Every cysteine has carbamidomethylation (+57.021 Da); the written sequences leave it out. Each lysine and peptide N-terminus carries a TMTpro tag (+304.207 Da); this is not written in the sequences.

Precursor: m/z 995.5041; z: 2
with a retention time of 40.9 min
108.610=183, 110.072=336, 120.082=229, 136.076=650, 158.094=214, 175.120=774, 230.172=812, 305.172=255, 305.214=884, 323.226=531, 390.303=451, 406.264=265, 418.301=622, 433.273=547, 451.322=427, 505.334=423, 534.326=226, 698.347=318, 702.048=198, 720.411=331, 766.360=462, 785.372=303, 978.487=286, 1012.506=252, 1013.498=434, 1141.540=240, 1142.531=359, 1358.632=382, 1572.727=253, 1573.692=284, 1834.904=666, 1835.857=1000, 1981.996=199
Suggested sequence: LSQSEENISGMTSFR (0.99)
Mods: only the fixed ones
Formula: C77[13C]7H137N21[15N]2O30S
Calculated mass: 1988.9798 Da
Error: +7.0 ppm
Share of listed intensity explained: 34%
Cleavages seen: 8 of 14
Organism: Mus musculus
Observed mass: 1988.994 Da
Residues the ladder does not order: Q3-S4, N7-I8, G10-F14
Assigned peaks:
mz,ion
120.082,Imm-F
158.094,y1-NH3
175.120,y1
390.303,a1
418.301,b1
505.334,b2
698.347,y6
720.411,b4
785.372,y7
978.487,b6
1012.506,y9
1141.540,y10
1572.727,y14

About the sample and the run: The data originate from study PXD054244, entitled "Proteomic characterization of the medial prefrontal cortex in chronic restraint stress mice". In terms of species, the sample is from Mus musculus. Sample conditions: material: medial prefrontal cortex. Cleavage enzyme: trypsin. Note that the instrument was Orbitrap Fusion Lumos.